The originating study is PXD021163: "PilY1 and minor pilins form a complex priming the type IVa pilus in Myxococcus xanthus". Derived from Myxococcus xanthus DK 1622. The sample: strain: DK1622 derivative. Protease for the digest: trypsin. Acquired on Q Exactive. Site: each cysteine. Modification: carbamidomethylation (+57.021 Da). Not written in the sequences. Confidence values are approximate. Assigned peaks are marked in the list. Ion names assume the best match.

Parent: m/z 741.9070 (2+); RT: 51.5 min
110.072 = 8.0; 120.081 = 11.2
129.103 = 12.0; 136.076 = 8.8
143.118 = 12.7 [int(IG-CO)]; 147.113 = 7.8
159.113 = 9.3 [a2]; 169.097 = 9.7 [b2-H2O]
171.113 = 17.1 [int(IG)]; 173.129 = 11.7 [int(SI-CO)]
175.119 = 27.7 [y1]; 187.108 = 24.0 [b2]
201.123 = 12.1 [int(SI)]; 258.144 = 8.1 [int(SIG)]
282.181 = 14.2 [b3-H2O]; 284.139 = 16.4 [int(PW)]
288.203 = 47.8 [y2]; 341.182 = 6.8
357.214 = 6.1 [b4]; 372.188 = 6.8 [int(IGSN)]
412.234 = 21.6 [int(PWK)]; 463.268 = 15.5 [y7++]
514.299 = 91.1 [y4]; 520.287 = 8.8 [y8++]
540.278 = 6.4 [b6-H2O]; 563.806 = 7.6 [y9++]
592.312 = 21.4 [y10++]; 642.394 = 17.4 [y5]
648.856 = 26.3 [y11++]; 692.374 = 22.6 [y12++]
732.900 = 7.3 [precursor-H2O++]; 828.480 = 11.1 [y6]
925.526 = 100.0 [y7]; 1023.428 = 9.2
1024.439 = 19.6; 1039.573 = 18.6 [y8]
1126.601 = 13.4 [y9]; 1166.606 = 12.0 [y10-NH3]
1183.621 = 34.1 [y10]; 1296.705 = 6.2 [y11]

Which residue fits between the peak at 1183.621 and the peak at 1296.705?
A gap of 113.084 fits leucine or isoleucine (L/I), residue mass 113.084.

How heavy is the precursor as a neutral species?
Using (m/z − 1.00728) × 2, the mass is 1481.799 Da.

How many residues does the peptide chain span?
The peptide is 13 residues long.

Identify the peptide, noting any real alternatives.
VSIGSNPWKPELR (0.99)

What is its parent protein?
DHHA1 domain-containing protein (MXAN_1985, Q1DAV3), residues 285 to 297.

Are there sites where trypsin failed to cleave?
No.

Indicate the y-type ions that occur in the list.
y1, y2, y4, y5, y6, y7, y8, y9, y10, y11 and y12.

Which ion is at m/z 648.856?
Peak at m/z 648.856, assigned y11++: the last 11 residues (IGSNPWKPELR), charge 2+.